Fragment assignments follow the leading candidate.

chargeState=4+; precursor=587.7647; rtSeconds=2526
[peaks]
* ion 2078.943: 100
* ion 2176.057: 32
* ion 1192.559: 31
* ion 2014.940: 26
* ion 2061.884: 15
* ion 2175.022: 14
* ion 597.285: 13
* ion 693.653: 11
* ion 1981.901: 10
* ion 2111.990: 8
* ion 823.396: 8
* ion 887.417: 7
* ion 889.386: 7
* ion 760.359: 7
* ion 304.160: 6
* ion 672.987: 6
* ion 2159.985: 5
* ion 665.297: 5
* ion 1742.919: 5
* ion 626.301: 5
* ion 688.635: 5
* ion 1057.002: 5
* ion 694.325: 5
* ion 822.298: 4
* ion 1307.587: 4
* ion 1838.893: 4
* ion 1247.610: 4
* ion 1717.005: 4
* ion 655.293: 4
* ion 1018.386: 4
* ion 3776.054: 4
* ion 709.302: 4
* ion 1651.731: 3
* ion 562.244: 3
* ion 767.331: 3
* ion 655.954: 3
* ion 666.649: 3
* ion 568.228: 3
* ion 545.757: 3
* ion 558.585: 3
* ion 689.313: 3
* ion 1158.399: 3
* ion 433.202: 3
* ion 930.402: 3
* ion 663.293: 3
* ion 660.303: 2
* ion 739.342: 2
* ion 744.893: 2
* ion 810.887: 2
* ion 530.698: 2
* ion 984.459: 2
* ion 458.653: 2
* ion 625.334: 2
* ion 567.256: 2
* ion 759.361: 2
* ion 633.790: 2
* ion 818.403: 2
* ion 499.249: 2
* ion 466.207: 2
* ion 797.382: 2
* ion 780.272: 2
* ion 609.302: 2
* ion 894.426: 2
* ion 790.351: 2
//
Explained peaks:
y2: 304.160
y3: 433.202
y4: 562.244
y5: 663.293
y7: 889.386
y9: 1192.559
y10: 1307.587
y16: 1981.901
y17: 2078.943
y17³⁺: 693.653
y17-CH4SO: 2014.940
y18-CH4SO: 2111.990
Candidates:
1) DGPPLRGSNM(ox)DFREPTEEER: confident, 99%
PTMs: oxidation on M10
Molecular formula: C96H150N30O37S
Observed mass: 2347.030 Da

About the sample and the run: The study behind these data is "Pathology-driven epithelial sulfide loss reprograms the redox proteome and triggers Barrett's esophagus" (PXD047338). The material is from Homo sapiens. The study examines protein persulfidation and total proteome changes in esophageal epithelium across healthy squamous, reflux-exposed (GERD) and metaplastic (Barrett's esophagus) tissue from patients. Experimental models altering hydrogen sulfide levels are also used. Conditions of this sample: material: esophageal biopsy. The protease here was trypsin. Analysis was carried out on timsTOF Pro 2.